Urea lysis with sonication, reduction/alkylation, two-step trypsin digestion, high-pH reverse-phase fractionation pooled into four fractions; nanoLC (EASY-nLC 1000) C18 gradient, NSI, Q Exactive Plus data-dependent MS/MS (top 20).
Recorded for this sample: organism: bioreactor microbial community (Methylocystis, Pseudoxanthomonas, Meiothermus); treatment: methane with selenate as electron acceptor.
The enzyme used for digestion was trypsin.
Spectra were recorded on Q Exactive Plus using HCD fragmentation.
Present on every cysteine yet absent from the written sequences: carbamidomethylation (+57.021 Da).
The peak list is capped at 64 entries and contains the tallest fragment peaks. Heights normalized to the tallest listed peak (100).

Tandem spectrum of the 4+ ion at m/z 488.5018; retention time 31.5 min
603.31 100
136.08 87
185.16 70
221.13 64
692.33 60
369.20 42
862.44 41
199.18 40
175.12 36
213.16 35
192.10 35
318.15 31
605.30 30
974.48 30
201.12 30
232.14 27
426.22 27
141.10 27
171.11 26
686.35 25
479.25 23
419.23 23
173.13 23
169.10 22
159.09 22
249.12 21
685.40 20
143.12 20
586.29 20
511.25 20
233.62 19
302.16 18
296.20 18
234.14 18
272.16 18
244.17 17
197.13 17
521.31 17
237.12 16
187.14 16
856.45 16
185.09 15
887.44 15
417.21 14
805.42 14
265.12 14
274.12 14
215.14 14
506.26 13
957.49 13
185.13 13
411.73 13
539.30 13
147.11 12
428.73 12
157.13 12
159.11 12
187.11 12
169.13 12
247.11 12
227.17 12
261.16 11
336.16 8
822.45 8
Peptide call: IVTFSVDPATGLM(+15.99)PHHGR
Probability: 0.90
PTMs: oxidation on M13 | Precursor mass error: -0.0 ppm | Explained intensity: 33% | Neutral mass: 1949.978 Da | Order not shown by the fragments: I1-V2, T3-A9, T10-M13
Labelled peaks:
y1: 175.12
a2: 185.16
b2: 213.16
y2: 232.14
internal TGL: 272.16
b3-H2O: 296.20
y5²⁺: 302.16
internal GLM(+15.99): 318.15
internal TFS: 336.16
y3: 369.20
y9-CH4SO²⁺: 479.25
y4: 506.26
y9²⁺: 511.25
y5: 603.31
y6-CH4SO: 686.35
y8-CH4SO: 856.45
y9-CH4SO: 957.49